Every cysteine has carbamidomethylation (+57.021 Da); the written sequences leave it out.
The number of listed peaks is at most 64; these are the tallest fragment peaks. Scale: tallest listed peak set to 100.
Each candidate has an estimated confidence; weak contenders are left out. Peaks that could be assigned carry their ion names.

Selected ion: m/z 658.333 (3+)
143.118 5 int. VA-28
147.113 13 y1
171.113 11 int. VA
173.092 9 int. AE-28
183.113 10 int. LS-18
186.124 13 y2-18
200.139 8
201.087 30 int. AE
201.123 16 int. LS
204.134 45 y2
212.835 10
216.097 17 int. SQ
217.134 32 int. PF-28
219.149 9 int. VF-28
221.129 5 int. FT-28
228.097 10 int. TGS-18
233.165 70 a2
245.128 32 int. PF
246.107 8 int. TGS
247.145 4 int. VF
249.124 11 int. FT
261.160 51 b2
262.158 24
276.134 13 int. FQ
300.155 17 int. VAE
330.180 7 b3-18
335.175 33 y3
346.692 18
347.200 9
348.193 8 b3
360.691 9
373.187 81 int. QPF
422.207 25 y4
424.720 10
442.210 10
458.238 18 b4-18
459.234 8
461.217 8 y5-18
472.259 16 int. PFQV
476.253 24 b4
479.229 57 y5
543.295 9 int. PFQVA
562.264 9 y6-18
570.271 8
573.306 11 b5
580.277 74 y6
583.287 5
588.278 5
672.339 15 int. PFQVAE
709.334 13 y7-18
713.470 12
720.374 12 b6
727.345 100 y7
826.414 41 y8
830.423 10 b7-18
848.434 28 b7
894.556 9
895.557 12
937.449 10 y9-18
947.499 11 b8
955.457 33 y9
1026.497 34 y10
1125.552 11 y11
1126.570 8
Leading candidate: FLSQPFQVAEVFTGSMGK (99%)
Modified residues: none | Elemental formula: C91H137N21O26S | Measured neutral mass: 1971.977 Da | Order taken from the database: F1-L2

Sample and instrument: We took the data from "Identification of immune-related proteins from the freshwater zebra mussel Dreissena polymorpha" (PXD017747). Sample from Dreissena polymorpha. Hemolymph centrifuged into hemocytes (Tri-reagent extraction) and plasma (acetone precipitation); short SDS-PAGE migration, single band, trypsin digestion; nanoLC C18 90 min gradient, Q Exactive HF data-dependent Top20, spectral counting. Digestion was done with trypsin. Data were collected on Q Exactive HF.